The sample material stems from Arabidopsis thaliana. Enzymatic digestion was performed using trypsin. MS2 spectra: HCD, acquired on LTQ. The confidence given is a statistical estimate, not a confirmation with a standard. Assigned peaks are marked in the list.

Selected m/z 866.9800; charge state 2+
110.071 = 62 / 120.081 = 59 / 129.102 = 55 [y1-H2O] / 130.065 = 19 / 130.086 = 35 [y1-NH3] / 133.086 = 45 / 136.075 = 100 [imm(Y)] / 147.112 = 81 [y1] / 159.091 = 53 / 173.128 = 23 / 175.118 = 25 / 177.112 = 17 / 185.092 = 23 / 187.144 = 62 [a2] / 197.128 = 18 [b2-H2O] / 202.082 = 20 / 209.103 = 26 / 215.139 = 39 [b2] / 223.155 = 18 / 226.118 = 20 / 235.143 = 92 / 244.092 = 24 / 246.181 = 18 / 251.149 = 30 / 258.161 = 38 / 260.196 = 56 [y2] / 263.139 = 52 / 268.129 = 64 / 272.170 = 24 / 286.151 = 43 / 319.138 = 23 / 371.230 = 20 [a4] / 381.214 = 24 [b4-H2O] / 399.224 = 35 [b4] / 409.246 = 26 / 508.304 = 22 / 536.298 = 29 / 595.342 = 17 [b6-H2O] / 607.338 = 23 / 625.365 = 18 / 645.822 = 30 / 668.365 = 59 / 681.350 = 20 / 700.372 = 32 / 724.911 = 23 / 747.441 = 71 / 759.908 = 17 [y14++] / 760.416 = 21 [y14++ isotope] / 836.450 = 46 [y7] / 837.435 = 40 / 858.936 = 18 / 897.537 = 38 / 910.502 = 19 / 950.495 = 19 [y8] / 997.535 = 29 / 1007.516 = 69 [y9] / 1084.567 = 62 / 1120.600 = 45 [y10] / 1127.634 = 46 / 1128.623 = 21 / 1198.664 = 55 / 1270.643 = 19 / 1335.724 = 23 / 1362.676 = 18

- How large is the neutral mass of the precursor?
  It comes to 1731.945 Da, via (m/z − 1.00728) × 2.

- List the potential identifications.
  1. TLPSTILGNPNYTTLK, firm

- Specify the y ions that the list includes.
  y1, y2, y7, y8, y9, y10 and y14.

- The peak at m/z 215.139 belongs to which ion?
  The peak at m/z 215.139 is b2: the first 2 residues (TL), charge 1+.

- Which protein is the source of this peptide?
  Glycylpeptide N-tetradecanoyltransferase 1 (NMT1, Q9LTR9), residues 339 to 354.